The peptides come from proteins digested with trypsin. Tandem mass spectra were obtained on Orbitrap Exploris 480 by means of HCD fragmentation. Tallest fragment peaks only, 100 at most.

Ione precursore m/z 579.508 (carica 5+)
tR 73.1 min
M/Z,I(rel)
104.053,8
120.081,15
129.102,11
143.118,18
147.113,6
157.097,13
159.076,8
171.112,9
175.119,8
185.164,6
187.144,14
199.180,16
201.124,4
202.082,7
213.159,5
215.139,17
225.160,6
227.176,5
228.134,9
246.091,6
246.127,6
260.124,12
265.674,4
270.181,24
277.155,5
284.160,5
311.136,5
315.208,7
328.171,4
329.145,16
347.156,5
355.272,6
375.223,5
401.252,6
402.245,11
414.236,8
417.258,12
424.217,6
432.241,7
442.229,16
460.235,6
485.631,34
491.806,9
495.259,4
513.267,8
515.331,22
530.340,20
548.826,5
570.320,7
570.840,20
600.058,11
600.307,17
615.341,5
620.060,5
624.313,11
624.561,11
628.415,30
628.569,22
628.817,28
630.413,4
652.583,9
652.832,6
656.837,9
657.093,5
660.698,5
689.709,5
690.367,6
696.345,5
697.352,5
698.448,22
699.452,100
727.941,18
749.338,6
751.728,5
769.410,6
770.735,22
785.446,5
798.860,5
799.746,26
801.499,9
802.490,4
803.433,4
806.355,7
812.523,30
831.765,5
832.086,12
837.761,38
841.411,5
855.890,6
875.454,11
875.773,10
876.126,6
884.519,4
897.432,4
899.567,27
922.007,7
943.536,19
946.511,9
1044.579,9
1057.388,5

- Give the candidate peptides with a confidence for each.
  VGLINSGGESHGESDLRDAVVTAVINKR (confidence 0.99)

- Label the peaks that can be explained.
  175.119 y1+
417.258 y3+
530.340 y4+
265.674 y4++
315.208 y5++
801.499 y7+
401.252 y7++
727.941 y13++
485.631 y13+++
785.446 y14++
922.007 y17++
660.698 y18+++
689.709 y19+++
751.728 y21+++
770.735 y22+++
799.746 y23+++
837.761 y24+++
875.454 y25+++
157.097 b2+
270.181 b3+
491.806 y9-NH3++
897.432 b10-NH3+
129.102 a2+
202.082 int SGG
Likely interfering peptide: LTMNPLLVEK, charge 2, m/z 579.33; its peaks: y1+ 147.113, b2+ 215.139, y3+ 375.223, y6+ 698.448, y8+ 943.536, y9+ 1044.579